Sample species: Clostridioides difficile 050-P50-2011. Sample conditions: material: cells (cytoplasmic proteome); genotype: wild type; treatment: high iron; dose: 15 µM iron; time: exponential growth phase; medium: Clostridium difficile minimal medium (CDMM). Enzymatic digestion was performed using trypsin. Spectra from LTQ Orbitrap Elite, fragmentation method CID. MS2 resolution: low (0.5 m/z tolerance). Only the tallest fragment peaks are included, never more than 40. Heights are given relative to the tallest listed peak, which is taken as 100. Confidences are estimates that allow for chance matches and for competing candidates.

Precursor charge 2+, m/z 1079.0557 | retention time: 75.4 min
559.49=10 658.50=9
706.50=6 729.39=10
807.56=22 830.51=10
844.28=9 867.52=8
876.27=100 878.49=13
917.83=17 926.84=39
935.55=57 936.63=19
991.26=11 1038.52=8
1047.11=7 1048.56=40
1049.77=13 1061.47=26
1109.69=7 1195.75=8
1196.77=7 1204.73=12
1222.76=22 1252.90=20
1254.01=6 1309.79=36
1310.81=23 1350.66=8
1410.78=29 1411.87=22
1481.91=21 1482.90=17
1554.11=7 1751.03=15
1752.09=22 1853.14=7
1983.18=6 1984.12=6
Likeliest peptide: SAFTPTAATGGFLGATM[Oxidation]SLAIR
Probability: 0.99
Precursor mass error: +1.5 ppm | Share of listed intensity explained: 83% | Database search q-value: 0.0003 | Precursor neutral mass: 2156.097 Da | Order not fixed by the main ion series: S1-F3, P5-A7, S18-I21
Interpreted peaks: 559.49 y5 | 706.50 y6 | 807.56 y7 | 878.49 y8 | 935.55 y9 | 1048.56 y10 | 1195.75 y11 | 1252.90 y12 | 1309.79 y13 | 1410.78 y14 | 1481.91 y15 | 1751.03 y18 | 876.27 y18 2+ | 926.84 y19 2+ | 1109.69 b12 | 1222.76 b13 | 1350.66 b15 | 1983.18 b21 | 991.26 y20-H2O 2+ | 658.50 b7-H2O | 729.39 b8-H2O | 830.51 b9-H2O | 1204.73 b13-H2O | 936.63 y9 isotope | 1196.77 y11 isotope | 1254.01 y12 isotope | 1310.81 y13 isotope | 1411.87 y14 isotope | 1482.90 y15 isotope | 1984.12 b21 isotope